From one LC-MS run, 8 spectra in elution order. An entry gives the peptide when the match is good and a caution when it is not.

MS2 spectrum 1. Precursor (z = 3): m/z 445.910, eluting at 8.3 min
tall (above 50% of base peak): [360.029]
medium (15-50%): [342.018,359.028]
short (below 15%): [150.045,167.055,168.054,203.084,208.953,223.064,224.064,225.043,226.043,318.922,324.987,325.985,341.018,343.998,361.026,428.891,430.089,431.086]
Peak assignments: -
Peptide matches:
- AKLGDDAQPHRK: outside chance
Measured neutral mass: 1334.708 Da

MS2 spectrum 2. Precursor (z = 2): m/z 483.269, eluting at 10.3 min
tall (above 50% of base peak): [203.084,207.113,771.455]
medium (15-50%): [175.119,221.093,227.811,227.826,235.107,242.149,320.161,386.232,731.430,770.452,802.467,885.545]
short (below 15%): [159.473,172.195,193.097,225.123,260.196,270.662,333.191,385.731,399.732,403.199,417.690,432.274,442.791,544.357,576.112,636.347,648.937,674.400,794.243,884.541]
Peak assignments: -
Peptide matches: none found
Measured neutral mass: 964.523 Da

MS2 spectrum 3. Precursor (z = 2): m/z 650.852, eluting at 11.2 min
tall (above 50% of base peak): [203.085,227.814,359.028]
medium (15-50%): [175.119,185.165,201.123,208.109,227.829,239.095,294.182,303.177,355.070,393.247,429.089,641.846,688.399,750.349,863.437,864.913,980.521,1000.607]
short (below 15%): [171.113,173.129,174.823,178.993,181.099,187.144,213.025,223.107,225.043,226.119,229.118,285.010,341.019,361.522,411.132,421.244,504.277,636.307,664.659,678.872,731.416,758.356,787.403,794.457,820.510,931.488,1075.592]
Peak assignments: 175.119 y(1) +R, 303.177 y(2) +Q, 636.307 y(5) +FAD, 750.349 y(6) +N, 863.437 y(7) +L, 1075.592 y(9) +IV, 226.119 b(2) +QP, 208.109 b(2)-H2O, 421.244 b(4)-NH3, 794.457 b(7)-H2O, 980.521 b(9)-H2O, 641.846 parent-H2O++
Peptide matches:
- QPIVLNFADQR: probable
Mods: none | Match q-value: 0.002 | Measured neutral mass: 1299.689 Da | Order taken from the database: Q1-P2, I3-V4, F7-D9

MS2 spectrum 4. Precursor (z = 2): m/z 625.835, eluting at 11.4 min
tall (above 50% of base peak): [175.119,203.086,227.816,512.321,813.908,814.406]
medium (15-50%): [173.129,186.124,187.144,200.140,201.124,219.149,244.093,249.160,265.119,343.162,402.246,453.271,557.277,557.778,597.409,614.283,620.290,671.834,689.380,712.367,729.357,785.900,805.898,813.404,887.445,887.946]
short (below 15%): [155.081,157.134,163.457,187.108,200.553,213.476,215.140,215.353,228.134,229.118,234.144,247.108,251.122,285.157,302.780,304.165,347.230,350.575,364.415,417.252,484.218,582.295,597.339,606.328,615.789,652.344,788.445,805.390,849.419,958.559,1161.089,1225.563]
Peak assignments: 234.144 y(2) +SK, 347.230 y(3) +L, 689.380 y(6) +DQV, 788.445 y(7) +V, 958.559 y(9) +GL, 265.119 a(2)
Peptide matches:
- EYGLVDQVLSK: favoured
Measured neutral mass: 1249.655 Da

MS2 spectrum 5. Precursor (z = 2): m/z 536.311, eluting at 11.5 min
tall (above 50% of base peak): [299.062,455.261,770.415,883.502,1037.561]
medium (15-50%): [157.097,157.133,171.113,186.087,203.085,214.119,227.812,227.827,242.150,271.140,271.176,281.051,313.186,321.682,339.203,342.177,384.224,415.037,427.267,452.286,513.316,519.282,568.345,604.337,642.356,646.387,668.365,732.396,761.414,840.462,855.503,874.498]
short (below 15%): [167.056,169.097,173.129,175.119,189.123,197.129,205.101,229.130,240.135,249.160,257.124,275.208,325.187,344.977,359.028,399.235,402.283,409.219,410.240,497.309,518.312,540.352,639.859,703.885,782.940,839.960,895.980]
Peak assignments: 189.123 y(2) +LG, 513.316 b(5), 642.356 b(6) +E, 321.682 b(6)++, 770.415 b(7) +Q, 883.502 b(8) +I, 171.113 y(2)-H2O, 855.503 a(8)
Peptide matches:
- RGLSVEQILG: uncertain
Measured neutral mass: 1070.607 Da
Apparently also in the isolation window: AAAIGALLGAGAGLYLDNKEKK (4+), giving 214.119 b(3), 275.208 y(2), 384.224 b(5), 455.261 b(6), 568.345 b(7), 646.387 y(5), 761.414 y(6), 874.498 y(7), 1037.561 y(8)

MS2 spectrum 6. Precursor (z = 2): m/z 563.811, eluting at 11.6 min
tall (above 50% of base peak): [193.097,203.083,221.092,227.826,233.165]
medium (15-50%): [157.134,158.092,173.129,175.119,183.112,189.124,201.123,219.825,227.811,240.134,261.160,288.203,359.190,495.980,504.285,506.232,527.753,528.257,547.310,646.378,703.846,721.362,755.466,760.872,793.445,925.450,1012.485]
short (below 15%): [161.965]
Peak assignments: 189.124 y(2) +GL, 547.310 y(5) +KET, 646.378 y(6) +V, 793.445 y(7) +F, 221.092 b(2) +GY, 203.083 b(2)-H2O, 193.097 a(2), 359.190 int. KET, 504.285 int. FVKE
Peptide matches:
- GYLFVKETGL: probable
Mods: none | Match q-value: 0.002 | Measured neutral mass: 1125.607 Da | Order taken from the database: G1-Y2, K6-T8, G9-L10

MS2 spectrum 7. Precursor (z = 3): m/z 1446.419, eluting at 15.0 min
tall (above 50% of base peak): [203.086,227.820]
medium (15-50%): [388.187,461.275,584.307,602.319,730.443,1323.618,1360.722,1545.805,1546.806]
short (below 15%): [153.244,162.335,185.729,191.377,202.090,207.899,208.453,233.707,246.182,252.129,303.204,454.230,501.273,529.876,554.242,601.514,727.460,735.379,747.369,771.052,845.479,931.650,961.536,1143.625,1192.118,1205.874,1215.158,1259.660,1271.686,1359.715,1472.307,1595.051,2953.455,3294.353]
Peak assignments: -
Peptide matches: no peptide assigned
Measured neutral mass: 4336.235 Da

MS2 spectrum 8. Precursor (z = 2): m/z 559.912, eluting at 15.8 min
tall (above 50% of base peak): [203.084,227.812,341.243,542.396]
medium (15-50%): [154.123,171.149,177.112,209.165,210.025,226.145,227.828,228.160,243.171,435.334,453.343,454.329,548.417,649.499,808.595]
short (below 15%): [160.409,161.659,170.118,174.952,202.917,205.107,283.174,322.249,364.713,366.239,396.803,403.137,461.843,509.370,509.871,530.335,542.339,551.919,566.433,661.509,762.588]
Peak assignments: -
Peptide matches: no reliable match
Measured neutral mass: 1117.809 Da

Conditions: Enzyme used for proteolysis: trypsin. The measurements were made on Orbitrap Exploris 240.